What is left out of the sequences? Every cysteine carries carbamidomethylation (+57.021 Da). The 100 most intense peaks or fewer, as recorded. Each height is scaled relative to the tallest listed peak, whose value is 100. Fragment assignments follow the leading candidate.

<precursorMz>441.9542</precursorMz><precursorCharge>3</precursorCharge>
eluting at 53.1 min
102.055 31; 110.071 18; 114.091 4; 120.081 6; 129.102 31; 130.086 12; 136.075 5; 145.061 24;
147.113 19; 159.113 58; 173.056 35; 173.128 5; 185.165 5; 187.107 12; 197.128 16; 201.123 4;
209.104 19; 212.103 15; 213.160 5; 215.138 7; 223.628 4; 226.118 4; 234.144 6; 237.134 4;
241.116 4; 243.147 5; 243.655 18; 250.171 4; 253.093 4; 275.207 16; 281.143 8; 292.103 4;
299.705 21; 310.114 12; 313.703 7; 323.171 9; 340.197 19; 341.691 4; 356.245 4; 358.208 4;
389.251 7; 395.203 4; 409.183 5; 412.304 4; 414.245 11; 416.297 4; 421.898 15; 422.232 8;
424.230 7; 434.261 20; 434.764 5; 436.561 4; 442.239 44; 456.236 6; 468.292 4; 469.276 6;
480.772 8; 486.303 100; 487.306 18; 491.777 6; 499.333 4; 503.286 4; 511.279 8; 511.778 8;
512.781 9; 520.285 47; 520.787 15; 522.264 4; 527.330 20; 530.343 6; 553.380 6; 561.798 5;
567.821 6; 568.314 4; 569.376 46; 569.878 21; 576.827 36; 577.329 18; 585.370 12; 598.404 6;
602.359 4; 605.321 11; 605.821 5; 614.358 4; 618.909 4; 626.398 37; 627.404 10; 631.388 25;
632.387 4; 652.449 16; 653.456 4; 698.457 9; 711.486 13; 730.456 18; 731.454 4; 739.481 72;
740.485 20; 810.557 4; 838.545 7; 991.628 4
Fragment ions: 129.102: y1-18; 130.086: y1-17; 147.113: y1; 159.113: a2; 187.107: b2; 243.655: y4(2+); 275.207: y2; 313.703: b6(2+); 340.197: int(PNK); 389.251: y3; 414.245: b4; 468.292: y4-18; 469.276: y4-17; 486.303: y4; 487.306: y4 M+1; 499.333: a5; 527.330: b5; 569.376: y10(2+); 569.878: y10(2+) M+1; 585.370: y5; 598.404: a6; 618.909: y11(2+); 626.398: b6; 627.404: b6 M+1; 698.457: y6; 711.486: a7; 739.481: b7; 740.485: b7 M+1; 810.557: a8; 838.545: b8
Leading candidate: SVARIVLVPNKK (99%)
Modified residues: none; Theoretical neutral mass: 1322.8398 Da; Mass error: +0.7 ppm; Bond coverage: 10 of 11; From protein: Sterol 26-hydroxylase, mitochondrial (CYP27A1, Q02318); Taxon: Homo sapiens

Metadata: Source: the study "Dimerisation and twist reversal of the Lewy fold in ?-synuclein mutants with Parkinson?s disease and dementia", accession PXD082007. Source organism: Homo sapiens. Sarkosyl-insoluble pellets dissolved in hexafluoroisopropanol, dried, reduced/alkylated in urea, digested with Lys-C then trypsin, desalted on C18/Poros R3 stage tips; label-free LC-MS/MS on Q Exactive Plus Orbitrap. Sample details: material: brain; extract: sarkosyl-insoluble fraction; method: label-free LC-MS/MS, Q Exactive Plus. Protease: trypsin. Frag. method: HCD.